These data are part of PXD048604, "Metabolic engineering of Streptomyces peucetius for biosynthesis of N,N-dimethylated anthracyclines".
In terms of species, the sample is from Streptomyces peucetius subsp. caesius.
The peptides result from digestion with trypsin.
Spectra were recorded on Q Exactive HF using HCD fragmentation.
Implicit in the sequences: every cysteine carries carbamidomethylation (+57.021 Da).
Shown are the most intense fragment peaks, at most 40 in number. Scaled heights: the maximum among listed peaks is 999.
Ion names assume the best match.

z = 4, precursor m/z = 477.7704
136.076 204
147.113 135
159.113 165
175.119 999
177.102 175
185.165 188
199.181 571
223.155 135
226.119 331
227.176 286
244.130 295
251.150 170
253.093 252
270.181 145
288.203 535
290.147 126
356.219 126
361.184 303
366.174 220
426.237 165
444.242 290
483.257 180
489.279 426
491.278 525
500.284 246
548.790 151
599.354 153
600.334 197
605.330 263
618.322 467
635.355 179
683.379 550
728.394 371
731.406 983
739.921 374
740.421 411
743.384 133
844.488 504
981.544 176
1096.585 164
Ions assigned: 175.119 (y(1)); 290.147 (y(2)); 361.184 (y(3)); 489.279 (y(4)); 618.322 (y(5)); 731.406 (y(6)); 844.488 (y(7)); 981.544 (y(8)); 491.278 (y(8)²⁺); 1096.585 (y(9)); 548.790 (y(9)²⁺); 605.330 (y(10)²⁺); 683.379 (y(12)²⁺); 739.921 (y(13)²⁺); 600.334 (b(6)); 159.113 (a(2)); 223.155 (internal-HL-CO); 244.130 (internal-DK); 251.150 (internal-HL); 253.093 (internal-DH); 270.181 (internal-LGV); 444.242 (internal-SDKL); 740.421 (y(13)²⁺ M+1)
Proposed sequence: VSDKLGVIDHLLEKADR
Estimated probability: 99%
Other possibilities: none in contention
Calculated mass: 1907.0476 Da
Mass error: +2.5 ppm
Intensity explained: 66%
Bond coverage: 13 of 16
Organism: Streptomyces peucetius
Neutral mass: 1907.052 Da
Stretches of unproven order: V1-K4
Probable co-eluting peptide: LLEVPDLR (2+, m/z 477.79): 227.176 (b(2)); 288.203 (y(2)); 356.219 (b(3)); 500.284 (y(4)); 599.354 (y(5)); 728.394 (y(6))